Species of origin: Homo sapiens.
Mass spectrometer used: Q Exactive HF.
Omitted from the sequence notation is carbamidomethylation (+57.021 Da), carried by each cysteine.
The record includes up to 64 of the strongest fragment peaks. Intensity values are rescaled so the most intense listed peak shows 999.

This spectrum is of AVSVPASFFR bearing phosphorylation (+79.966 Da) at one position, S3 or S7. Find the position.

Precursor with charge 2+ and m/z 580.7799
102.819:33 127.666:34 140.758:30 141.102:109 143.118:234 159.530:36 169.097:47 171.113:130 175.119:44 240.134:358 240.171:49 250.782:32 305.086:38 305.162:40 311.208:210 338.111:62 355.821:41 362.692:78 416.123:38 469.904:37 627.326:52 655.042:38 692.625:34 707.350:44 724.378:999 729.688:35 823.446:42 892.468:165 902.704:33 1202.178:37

Agreement with b3 at 338.111, y6^2 at 362.692 and y6 at 724.378 is found for S3 but not for S7. Position of the modification: S3. Written out: AVS[Phospho]VPASFFR.

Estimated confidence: very strong, 99%
Fragment matches: 724.378 y6 | 240.134 b3-H3PO4 | 143.118 a2 | 892.468 y8-H3PO4 | 171.113 b2 | 141.102 internal PA-CO | 362.692 y6^2 | 338.111 b3 | 627.326 y5 | 169.097 internal PA | 175.119 y1 | 707.350 y6-NH3 | 823.446 y7 | 305.162 y2-NH3